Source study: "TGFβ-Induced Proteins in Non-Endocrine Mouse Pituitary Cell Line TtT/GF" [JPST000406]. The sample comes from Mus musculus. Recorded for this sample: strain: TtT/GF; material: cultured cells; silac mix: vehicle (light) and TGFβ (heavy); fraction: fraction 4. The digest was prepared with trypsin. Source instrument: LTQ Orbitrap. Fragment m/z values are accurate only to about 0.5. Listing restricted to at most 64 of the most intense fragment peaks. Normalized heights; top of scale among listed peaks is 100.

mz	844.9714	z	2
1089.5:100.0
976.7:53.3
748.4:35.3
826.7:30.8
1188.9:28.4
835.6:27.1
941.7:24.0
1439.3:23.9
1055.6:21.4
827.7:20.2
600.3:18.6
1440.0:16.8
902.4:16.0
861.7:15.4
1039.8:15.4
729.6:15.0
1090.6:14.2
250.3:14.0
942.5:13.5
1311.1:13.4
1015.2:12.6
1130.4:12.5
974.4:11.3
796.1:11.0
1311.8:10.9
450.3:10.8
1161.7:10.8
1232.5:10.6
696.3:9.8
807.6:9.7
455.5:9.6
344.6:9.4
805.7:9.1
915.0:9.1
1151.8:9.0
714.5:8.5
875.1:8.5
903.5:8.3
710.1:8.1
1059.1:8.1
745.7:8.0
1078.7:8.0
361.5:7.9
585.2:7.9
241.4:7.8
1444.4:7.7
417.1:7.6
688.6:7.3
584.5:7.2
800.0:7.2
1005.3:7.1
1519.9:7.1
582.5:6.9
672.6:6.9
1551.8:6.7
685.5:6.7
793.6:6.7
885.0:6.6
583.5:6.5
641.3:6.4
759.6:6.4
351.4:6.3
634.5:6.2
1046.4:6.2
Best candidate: MIAGQVLDINLAAEPK[+6.0201]
Estimated probability: 0.99
Other contenders: none found
Mods: a heavy SILAC label on K16
Theoretical neutral mass: 1687.9274 Da
Backbone bonds with an ion: 8 of 15
From protein: Heterogeneous nuclear ribonucleoproteins C1/C2 (Hnrnpc, Q9Z204)
Residues: 74-89
Species: Mus musculus
Observed mass: 1687.928 Da
Residues the ladder does not order: M1-Q5, L11-A12, A13-E14, P15-K16
Interpreted peaks: y(2) (250.3), y(3)-H2O (361.5), y(4) (450.3), b(6)-H2O (582.5), b(6) (600.3), y(6) (634.5), a(7) (685.5), b(7)-NH3 (696.3), y(7) (748.4), y(8) (861.7), b(9) (941.7), y(9) (976.7), b(10) (1055.6), y(10) (1089.5), y(10) iso1 (1090.6), b(11)-NH3 (1151.8), y(11) (1188.9), b(14) (1440.0), b(15)-NH3 (1519.9)